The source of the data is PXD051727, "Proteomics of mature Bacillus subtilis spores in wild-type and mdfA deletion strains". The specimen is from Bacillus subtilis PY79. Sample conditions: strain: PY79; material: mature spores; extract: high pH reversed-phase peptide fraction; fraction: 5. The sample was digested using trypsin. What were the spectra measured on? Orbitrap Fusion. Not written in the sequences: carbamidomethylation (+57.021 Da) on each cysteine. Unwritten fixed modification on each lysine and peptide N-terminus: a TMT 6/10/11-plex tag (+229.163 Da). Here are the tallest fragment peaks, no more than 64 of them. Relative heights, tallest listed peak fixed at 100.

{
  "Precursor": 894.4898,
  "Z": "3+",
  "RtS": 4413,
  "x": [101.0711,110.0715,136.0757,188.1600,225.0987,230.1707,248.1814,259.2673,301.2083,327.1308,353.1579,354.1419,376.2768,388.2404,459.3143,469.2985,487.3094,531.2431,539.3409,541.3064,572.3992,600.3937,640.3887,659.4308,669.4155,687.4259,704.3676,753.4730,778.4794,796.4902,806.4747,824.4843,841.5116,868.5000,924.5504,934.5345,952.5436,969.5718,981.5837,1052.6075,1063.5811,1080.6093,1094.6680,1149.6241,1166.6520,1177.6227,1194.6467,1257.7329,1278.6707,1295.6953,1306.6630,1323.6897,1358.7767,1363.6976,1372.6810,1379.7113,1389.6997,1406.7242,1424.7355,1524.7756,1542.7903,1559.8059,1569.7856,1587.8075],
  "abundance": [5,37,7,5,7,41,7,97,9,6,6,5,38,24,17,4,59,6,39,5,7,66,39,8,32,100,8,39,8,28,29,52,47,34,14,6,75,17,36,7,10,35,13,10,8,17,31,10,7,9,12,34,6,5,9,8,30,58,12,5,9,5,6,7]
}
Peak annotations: immonium Q 101.0711; immonium H 110.0715; immonium Y 136.0757; int SH 225.0987; cleaved tag 230.1707; b1 301.2083; int SHQ 353.1579; y1 376.2768; b2 388.2404; a3 459.3143; b3-H2O 469.2985; b3 487.3094; y2 539.3409; a4 572.3992; b4 600.3937; y3 640.3887; a5 659.4308; b5-H2O 669.4155; b5 687.4259; y4 753.4730; a6 796.4902; b6-H2O 806.4747; b6 824.4843; y5 868.5000; a7 924.5504; b7-H2O 934.5345; b7 952.5436; y6 981.5837; a8 1052.6075; b8-NH3 1063.5811; b8 1080.6093; y7 1094.6680; a9 1166.6520; b9-NH3 1177.6227; b9 1194.6467; y8 1257.7329; a10 1295.6953; b10-NH3 1306.6630; b10 1323.6897; y9 1358.7767; b11-H2O 1406.7242; b11 1424.7355; a12 1559.8059; b12-H2O 1569.7856; b12 1587.8075
Top candidate: ASVISHQQNETYILDLTYK, 99%
Mods: only the fixed ones; Calculated monoisotopic mass: 2680.4478 Da; Cleavages seen: 18 of 18; Protein match: Uncharacterized protein YybI (yybI, P37495); Species: Bacillus subtilis; Observed mass: 2680.448 Da